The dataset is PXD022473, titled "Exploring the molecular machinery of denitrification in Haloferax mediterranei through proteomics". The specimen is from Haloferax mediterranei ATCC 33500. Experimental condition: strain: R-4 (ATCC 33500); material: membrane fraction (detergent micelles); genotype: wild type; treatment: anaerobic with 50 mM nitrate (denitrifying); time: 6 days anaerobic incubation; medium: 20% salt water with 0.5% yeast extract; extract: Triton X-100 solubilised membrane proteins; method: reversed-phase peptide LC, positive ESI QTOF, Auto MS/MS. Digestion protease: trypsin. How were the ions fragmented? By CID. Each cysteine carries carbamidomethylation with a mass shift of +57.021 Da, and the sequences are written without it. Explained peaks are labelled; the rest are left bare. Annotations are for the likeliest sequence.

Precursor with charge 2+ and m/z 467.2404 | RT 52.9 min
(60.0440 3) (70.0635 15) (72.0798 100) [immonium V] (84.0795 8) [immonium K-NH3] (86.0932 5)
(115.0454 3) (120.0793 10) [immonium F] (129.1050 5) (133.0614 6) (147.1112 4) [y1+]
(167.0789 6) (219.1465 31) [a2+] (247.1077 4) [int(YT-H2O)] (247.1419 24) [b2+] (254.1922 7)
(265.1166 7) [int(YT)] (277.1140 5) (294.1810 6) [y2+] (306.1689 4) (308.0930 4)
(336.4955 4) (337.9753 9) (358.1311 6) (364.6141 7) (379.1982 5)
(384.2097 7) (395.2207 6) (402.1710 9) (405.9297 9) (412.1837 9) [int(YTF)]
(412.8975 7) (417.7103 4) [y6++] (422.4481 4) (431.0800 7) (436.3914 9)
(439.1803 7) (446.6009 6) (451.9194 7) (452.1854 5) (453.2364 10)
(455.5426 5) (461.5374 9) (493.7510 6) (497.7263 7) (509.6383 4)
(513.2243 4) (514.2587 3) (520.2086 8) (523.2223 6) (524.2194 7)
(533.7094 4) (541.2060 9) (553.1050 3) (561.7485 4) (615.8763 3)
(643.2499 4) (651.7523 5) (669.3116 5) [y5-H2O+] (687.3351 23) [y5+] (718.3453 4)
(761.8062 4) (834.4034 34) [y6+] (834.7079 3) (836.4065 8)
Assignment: VFEYTFK
How sure: 0.85
Modifications: none
Elemental formula: C47H64N8O12
Theoretical neutral mass: 932.4644 Da
Mass error: +2.0 ppm
Protein: FAD-dependent oxidoreductase (crtI, I3R2P9)
Position in protein: 182-188
Measured neutral mass: 932.466 Da
Order not shown by the fragments: E3-T5